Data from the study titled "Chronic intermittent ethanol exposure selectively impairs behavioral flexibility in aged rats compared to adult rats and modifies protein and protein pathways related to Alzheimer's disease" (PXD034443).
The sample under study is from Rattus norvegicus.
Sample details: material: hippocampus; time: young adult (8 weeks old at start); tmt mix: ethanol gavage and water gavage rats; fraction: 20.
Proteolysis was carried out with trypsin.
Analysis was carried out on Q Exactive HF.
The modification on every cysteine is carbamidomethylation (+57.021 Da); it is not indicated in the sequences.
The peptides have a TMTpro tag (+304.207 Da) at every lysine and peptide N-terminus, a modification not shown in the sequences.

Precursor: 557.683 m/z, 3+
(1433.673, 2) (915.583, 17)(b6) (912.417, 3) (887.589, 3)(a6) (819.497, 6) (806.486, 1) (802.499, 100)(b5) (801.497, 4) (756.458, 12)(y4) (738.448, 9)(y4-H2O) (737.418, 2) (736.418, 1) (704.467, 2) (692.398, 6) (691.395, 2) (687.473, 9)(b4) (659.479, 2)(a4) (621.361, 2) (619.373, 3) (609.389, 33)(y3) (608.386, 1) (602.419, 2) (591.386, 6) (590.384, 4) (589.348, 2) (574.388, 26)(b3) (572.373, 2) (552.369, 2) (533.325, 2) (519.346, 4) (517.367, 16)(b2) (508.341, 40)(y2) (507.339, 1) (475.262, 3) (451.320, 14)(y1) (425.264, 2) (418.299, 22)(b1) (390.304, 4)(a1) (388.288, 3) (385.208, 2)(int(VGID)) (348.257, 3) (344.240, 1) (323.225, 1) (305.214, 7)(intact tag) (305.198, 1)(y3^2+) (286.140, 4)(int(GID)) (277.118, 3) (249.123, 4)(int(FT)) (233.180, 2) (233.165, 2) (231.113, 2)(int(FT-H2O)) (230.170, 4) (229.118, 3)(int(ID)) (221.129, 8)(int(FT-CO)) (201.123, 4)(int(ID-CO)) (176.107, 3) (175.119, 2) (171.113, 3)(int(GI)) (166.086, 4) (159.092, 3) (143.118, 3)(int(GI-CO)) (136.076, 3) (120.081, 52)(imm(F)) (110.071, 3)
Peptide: LVGIDIFTGK, high
Bond coverage: 9 of 9 | Neutral mass: 1670.027 Da | Cleavage: one end was not made by the enzyme | Order taken from the database: none